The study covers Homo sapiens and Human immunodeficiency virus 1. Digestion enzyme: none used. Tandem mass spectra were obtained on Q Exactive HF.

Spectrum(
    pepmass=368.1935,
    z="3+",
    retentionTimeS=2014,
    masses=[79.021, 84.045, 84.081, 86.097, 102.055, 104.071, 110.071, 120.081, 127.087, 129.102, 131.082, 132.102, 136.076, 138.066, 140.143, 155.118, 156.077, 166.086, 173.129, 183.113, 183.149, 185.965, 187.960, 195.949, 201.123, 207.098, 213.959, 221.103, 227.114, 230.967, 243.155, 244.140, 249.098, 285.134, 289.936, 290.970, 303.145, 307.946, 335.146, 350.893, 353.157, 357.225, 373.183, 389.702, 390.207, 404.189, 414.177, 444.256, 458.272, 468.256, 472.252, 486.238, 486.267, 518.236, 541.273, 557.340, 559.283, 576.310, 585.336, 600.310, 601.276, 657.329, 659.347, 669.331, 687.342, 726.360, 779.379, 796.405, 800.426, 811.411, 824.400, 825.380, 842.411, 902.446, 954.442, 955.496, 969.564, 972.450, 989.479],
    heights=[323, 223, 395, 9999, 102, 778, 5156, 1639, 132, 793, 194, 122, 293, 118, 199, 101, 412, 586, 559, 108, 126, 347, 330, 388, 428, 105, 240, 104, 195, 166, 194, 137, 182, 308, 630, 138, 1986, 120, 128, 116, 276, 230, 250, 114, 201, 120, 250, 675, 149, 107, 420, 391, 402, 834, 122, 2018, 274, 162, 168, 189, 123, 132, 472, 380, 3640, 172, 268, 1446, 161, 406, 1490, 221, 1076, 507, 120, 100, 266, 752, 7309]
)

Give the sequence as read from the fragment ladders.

Since the precursor at m/z 368.1935 has charge 3+, its neutral mass is 1101.559 Da.

y ladder, read from the C-terminal end, beginning with water plus a proton (19.018):
y1 166.086: +147.068 = F
y2 303.145: +137.059 = H
y4 518.236: +215.091 = possibly N + T, or Q + S (order not shown)
y? 902.446: +384.210 = a gap (residues unknown)
y? 989.479: +87.033 = S
The gap from the last y ion to the whole peptide (MH+) is 113.09, which corresponds to L/I

The b ions, taken from the N-terminus, build up from a proton (1.007):
b2 201.123: +200.116 = possibly L/I + S, or T + V (order not shown)
b3 357.225: +156.102 = R
b4 486.267: +129.042 = E
b5 585.336: +99.069 = V
b7 800.426: +215.090 = possibly N + T, or Q + S (order not shown)
(MH+ - H2O) less the final b ion: 284.13 = possibly F + H (order not shown)

The steps fix LSREV[gap 215.090]HF, where a mass stands for residues that they leave open. I and L are not distinguished.

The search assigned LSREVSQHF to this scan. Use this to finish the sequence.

215.090: SQ, 215.091 by calculation
The whole peptide comes to 1101.557 Da, against 1101.559 measured.

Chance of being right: 99%
Peak identities: 84.05 [imm E-H2O], 86.10 [imm L/I], 102.06 [imm E], 110.07 [imm H], 120.08 [imm F], 166.09 [y1], 173.13 [a2], 183.11 [b2-H2O], 201.12 [b2], 244.14 [int(SR)], 285.13 [y2-H2O], 303.15 [y2], 335.15 [int(SQH-H2O)], 353.16 [int(SQH)], 357.23 [b3], 373.18 [int(SRE)], 414.18 [y3-NH3], 458.27 [a4], 468.26 [b4-H2O], 472.25 [int(SREV)], 486.24 [y8-H2O++], 486.27 [b4], 518.24 [y4], 557.34 [a5], 585.34 [b5], 800.43 [b7], 902.45 [y7], 972.45 [y8-NH3], 989.48 [y8]